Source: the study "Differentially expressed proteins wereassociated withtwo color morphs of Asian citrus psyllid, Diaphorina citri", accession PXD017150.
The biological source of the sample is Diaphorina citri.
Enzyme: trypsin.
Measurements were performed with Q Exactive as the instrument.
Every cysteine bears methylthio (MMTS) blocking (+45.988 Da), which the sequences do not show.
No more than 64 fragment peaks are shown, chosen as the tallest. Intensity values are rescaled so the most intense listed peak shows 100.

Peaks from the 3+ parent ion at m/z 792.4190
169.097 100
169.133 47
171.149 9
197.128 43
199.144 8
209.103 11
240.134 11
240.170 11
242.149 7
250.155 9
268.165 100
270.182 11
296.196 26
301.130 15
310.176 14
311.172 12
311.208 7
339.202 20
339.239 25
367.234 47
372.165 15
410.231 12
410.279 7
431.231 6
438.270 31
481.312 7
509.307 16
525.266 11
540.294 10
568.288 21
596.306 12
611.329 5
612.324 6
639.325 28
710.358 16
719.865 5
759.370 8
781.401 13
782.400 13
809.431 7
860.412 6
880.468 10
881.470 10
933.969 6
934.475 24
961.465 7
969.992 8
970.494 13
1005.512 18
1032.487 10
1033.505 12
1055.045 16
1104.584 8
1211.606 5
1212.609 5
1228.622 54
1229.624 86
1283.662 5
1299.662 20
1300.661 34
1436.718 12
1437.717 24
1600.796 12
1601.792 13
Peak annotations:
- y2 +YK, 310.176
- y4 +NT, 525.266
- y5 +A, 596.306
- y6 +Y, 759.370
- y7 +T, 860.412
- y8 +T, 961.465
- y9 +A, 1032.487
- y11 +PV, 1228.622
- y12 +A, 1299.662
- y13 +H, 1436.718
- y17^2, 933.969
- b2 +AP, 169.097
- b3 +V, 268.165
- b4 +V, 367.234
- b5 +A, 438.270
- b6 +A, 509.307
- y11-NH3, 1211.606
- y13-NH3^2, 710.358
- b3-H2O, 250.155
- b18-H2O^2, 881.470
- a3, 240.170
- a4, 339.239
- a5, 410.279
- a6, 481.312
- int(PV-CO), 169.133
- int(VV-CO), 171.149
- int(PV), 197.128
- int(VV), 199.144
- int(HA), 209.103
- int(AAP), 240.134
- int(VAA), 242.149
- int(VVA), 270.182
- int(PVV), 296.196
- int(YH), 301.130
- int(AAPA), 311.172
- int(VAAP), 339.202
- int(YHA), 372.165
- int(PAVY), 431.231
- int(PAVYH), 568.288
- int(PAVYHA), 639.325
- y11-NH3+i, 1212.609
Assignment: APVVAAPAVYHAPVATTYANTYK (confident)
Mods: none | Theoretical neutral mass: 2374.2321 Da | Precursor error: +1.3 ppm